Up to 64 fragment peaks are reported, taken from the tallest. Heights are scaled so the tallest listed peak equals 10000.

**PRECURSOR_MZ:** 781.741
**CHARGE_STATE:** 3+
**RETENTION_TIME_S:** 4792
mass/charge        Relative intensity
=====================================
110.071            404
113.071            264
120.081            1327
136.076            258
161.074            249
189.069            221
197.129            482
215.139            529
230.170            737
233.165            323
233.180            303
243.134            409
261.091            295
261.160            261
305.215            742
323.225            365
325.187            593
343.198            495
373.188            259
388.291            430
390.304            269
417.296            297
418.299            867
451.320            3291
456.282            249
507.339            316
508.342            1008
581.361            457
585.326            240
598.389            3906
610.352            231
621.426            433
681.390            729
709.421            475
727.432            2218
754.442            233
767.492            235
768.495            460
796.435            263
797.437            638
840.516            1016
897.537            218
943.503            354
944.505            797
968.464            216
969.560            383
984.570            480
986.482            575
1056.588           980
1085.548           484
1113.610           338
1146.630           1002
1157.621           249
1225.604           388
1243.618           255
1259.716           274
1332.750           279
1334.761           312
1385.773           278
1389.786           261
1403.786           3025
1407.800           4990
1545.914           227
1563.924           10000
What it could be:
1) LTQIETGENVTGMELEFK(tmtpro), 0.99
Modified residues: a TMTpro tag on K18 | Molecular formula: C96[13C]7H168N22[15N]2O35S | Calculated monoisotopic mass: 2342.2000 Da | Protein's organism: Rattus norvegicus | Residues whose order the peaks leave open: L1-T2, T6-N9
Fragment ions: 120.081 -> immonium F, 197.129 -> b2-H2O, 215.139 -> b2, 305.215 -> tag ion, 325.187 -> b3-H2O, 343.198 -> b3, 451.320 -> y1, 456.282 -> b4, 581.361 -> y2-NH3, 585.326 -> b5, 598.389 -> y2, 709.421 -> y3-H2O, 727.432 -> y3, 840.516 -> y4, 968.464 -> b9-H2O, 969.560 -> y5, 986.482 -> b9, 1085.548 -> b10, 1157.621 -> y7, 1225.604 -> b12-H2O, 1243.618 -> b12

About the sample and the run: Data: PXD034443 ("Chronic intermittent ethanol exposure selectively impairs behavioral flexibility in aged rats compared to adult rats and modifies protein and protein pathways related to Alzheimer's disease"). Sampled organism(s): Rattus norvegicus. Sample details: material: hippocampus; time: young adult (8 weeks old at start); tmt mix: ethanol gavage and water gavage rats; fraction: 14. Enzyme: trypsin. Acquisition instrument: Q Exactive HF.